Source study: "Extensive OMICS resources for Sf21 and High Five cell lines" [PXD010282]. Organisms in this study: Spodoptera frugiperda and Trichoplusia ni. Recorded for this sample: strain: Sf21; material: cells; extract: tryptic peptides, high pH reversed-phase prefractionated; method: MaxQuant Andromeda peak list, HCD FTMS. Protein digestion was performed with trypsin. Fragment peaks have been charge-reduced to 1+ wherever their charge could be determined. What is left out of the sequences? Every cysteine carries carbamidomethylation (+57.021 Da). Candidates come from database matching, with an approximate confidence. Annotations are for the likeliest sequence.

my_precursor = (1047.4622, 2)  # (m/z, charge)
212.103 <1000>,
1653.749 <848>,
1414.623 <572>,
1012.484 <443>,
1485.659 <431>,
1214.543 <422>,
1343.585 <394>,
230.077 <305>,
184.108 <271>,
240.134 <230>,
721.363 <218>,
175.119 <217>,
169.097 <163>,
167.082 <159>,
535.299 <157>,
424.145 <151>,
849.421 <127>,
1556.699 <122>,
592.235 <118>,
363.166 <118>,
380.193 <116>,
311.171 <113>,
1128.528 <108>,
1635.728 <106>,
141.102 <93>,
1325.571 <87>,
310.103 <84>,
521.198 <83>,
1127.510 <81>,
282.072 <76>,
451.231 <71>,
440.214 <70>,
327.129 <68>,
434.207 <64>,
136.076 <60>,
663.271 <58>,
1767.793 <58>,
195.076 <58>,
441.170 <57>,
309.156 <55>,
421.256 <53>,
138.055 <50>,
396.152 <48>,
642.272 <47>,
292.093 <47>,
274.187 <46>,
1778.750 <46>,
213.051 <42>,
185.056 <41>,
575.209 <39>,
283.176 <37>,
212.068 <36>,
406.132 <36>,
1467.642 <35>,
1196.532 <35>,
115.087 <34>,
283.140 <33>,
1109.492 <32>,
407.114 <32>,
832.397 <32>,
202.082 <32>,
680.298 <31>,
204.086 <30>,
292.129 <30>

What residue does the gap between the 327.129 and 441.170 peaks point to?
Gap of 114.041 observed, consistent with residue mass 114.043 for asparagine (N).

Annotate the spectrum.
175.119	y1 +R
274.187	y2 +V
421.256	y3 +F
535.299	y4 +N
721.363	y6 +GE
849.421	y7 +Q
1012.484	y8 +Y
1127.510	y9 +D
1214.543	y10 +S
1343.585	y11 +E
1414.623	y12 +A
1485.659	y13 +A
1556.699	y14 +A
1653.749	y15 +P
1767.793	y16 +N
230.077	b2 +DN
327.129	b3 +P
441.170	b4 +N
680.298	b7 +PAA
832.397	y7-NH3
1109.492	y9-H2O
1196.532	y10-H2O
1325.571	y11-H2O
1467.642	y13-H2O
1635.728	y15-H2O
212.068	b2-H2O
213.051	b2-NH3
310.103	b3-NH3
424.145	b4-NH3
521.198	b5-NH3
592.235	b6-NH3
663.271	b7-NH3
202.082	a2
141.102	internal PA-CO
169.097	internal PA
184.108	internal NP-CO
212.103	internal NP
240.134	internal PAA
283.140	internal NPA
292.129	internal YQ
309.156	internal PNP
311.171	internal PAAA
380.193	internal PNPA
440.214	internal PAAAE
451.231	internal PNPAA
136.076	imm(Y)

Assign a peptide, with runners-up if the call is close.
DNPNPAAAESDYQGENFVR, probability 99%